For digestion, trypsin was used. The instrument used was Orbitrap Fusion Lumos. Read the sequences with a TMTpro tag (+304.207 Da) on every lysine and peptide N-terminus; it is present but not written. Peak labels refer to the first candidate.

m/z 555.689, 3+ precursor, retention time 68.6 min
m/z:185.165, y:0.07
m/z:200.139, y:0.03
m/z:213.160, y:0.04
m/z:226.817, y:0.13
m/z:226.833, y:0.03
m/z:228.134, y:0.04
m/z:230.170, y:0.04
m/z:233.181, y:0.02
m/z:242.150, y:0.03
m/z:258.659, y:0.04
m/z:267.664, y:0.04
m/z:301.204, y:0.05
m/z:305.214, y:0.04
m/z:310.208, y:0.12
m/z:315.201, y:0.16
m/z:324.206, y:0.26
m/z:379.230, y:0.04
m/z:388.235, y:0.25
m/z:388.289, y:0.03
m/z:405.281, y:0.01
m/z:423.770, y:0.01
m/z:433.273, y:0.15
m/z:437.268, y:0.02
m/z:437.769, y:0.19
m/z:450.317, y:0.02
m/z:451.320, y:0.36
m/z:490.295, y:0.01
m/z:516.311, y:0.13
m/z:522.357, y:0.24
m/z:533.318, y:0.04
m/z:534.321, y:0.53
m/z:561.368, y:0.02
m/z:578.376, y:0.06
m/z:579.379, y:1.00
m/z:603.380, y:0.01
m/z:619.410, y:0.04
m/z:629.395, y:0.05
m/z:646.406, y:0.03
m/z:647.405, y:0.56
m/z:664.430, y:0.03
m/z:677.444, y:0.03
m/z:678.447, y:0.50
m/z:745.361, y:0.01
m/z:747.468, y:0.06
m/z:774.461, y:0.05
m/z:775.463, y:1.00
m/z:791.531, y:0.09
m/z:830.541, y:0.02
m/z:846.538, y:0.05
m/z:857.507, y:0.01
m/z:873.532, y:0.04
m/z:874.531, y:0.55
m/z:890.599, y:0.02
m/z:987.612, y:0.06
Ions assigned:
- 451.320: y1
- 522.357: y2
- 579.379: y3
- 678.447: y4
- 791.531: y5
- 890.599: y6
- 433.273: b1
- 534.321: b2
- 647.405: b3
- 775.463: b4
- 874.531: b5
- 987.612: b6
- 561.368: y3-H2O
- 516.311: b2-H2O
- 629.395: b3-H2O
- 857.507: b5-NH3
- 405.281: a1
- 619.410: a3
- 747.468: a4
- 846.538: a5
- 185.165: internal VI-CO
- 200.139: internal QV-CO
- 213.160: internal VI
- 228.134: internal QV
- 242.150: internal IQ
- 305.214: whole tag
Proposed sequence: QTIQVIVGAK (confidence 0.99)
Formula: C63[13C]14H135N15[15N]4O20
Calculated monoisotopic mass: 1664.0482 Da
Cleavages seen: 9 of 9
Observed mass: 1664.045 Da